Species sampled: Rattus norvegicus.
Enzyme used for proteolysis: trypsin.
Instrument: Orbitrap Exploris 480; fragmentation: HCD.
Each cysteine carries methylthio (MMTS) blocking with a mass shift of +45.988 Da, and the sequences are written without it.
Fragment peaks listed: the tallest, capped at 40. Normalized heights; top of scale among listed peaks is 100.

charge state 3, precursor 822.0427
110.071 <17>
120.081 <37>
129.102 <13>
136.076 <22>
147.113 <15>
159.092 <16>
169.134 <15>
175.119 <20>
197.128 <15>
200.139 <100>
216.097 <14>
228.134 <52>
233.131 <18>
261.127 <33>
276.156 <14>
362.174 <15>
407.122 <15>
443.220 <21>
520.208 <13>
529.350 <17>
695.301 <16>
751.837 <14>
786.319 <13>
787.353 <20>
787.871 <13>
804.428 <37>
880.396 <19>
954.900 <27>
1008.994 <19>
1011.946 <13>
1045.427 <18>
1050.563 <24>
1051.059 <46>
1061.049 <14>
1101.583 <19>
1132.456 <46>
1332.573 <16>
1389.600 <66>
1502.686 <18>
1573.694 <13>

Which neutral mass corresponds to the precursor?
The expression (m/z − 1.00728) × 3 evaluates to 2463.106 Da.

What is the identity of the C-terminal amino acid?
Lysine, i.e. K.

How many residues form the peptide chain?
Residue count: 22.

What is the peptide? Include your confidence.
NLNTLCWAIGSISGAMHEEDEK, secure

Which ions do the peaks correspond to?
147.113 (y1); 276.156 (y2); 786.319 (y6); 1045.427 (y9); 1132.456 (y10); 1332.573 (y12); 1389.600 (y13); 695.301 (y13^2+); 1502.686 (y14); 751.837 (y14^2+); 1573.694 (y15); 787.353 (y15^2+); 880.396 (y16^2+); 954.900 (y17^2+); 228.134 (b2); 443.220 (b4); 129.102 (y1-18); 200.139 (a2); 216.097 (NT internal); 407.122 (CWA internal); 520.208 (LCWA internal); 110.071 (immonium H); 159.092 (immonium W)

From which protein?
Exportin-1 (Xpo1, Q80U96), residues 493 to 514 (other genes whose proteins hold it: 1).

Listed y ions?
y1, y2, y6, y9, y10, y12, y13, y14, y15, y16 and y17.